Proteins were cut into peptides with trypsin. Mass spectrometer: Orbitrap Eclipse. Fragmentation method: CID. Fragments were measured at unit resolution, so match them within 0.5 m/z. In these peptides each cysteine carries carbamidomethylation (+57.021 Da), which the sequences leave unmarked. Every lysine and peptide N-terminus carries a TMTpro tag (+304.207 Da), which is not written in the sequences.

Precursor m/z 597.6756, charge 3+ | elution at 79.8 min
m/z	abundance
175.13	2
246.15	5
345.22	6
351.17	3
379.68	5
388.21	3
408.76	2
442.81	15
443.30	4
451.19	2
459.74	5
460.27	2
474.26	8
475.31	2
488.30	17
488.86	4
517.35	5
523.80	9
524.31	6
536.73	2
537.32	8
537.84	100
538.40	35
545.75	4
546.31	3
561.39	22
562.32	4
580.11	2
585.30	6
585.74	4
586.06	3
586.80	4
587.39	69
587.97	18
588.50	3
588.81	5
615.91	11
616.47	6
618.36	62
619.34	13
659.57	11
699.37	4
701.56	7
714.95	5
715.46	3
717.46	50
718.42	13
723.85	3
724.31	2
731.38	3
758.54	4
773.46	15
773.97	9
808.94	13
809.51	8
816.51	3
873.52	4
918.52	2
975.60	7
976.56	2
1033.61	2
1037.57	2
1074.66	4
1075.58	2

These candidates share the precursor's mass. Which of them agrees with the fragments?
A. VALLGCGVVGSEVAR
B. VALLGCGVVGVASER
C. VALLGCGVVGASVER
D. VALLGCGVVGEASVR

Selected: A, VALLGCGVVGSEVAR. b and y ions that find a matching peak: 19 for A, 17 for B, 17 for C and 17 for D.

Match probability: 99%
Peak identities: y1 175.13 | y2 246.15 | y3 345.22 | y4 474.26 | y5 561.39 | y6 618.36 | y7 717.46 | y8 816.51 | y9 873.52 | y10 1033.61 | y10++ 517.35 | y11++ 545.75 | b4 701.56 | b5 758.54 | b6 918.52 | b7 975.60 | b7++ 488.30 | b8 1074.66 | b8++ 537.84 | b9++ 587.39 | b10++ 615.91 | b11++ 659.57 | b13++ 773.46 | b14++ 808.94 | y7-H2O 699.37 | b12-H2O++ 714.95 | y5 isotope 562.32 | y6 isotope 619.34 | y7 isotope 718.42 | b7 isotope 976.56 | b8 isotope 1075.58